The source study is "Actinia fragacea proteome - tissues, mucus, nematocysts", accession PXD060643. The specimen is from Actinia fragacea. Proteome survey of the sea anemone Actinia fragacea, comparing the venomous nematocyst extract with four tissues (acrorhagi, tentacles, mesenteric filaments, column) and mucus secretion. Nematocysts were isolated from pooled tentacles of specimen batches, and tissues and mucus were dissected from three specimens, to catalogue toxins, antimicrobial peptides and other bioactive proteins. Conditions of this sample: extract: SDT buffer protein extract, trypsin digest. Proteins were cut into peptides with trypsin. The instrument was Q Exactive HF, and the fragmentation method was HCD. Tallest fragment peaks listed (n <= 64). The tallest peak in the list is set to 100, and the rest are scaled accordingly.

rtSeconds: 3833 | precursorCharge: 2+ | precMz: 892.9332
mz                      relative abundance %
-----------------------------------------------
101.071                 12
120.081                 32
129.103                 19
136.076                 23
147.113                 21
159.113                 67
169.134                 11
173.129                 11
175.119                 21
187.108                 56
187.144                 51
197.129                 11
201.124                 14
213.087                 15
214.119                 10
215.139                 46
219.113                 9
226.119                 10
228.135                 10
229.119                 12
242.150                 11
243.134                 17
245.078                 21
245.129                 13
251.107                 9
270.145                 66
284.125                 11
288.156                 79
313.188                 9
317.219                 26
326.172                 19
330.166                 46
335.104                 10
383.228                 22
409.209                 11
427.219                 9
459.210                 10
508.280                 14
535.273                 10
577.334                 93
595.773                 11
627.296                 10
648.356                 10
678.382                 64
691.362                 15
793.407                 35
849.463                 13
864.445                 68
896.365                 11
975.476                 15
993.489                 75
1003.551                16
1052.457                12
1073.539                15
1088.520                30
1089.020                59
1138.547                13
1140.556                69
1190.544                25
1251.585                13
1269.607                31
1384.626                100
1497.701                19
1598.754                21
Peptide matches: {"SVTLDEFEADTPYGLK": "99%"}
Modifications: none
Chemical formula: C80H121N17O29
Precursor mass error: +0.1 ppm
Explained intensity: 73%
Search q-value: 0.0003
Specificity: one end was not made by the enzyme
Stretches of unproven order: S1-V2, P12-Y13, G14-L15
Labelled peaks: 1384.626 y(12); 577.334 y(5); 288.156 b(3); 993.489 y(9); 1140.556 y(10); 864.445 y(8); 159.113 a(2); 270.145 b(3)-H2O; 678.382 y(6); 187.108 b(2); 187.144 int(TL-CO); 330.166 int(TLD); 215.139 int(TL); 793.407 y(7); 120.081 F immonium; 1269.607 y(11); 317.219 y(3); 136.076 Y immonium; 383.228 b(4)-H2O; 147.113 y(1); 1598.754 y(14); 245.078 int(DE); 1497.701 y(13); 129.103 y(1)-H2O; 975.476 y(9)-H2O; 201.124 int(VT); 1251.585 y(11)-H2O; 229.119 int(LD); 173.129 int(VT-CO); 197.129 int(TL-H2O); 627.296 b(6)-H2O; 459.210 int(TLDE)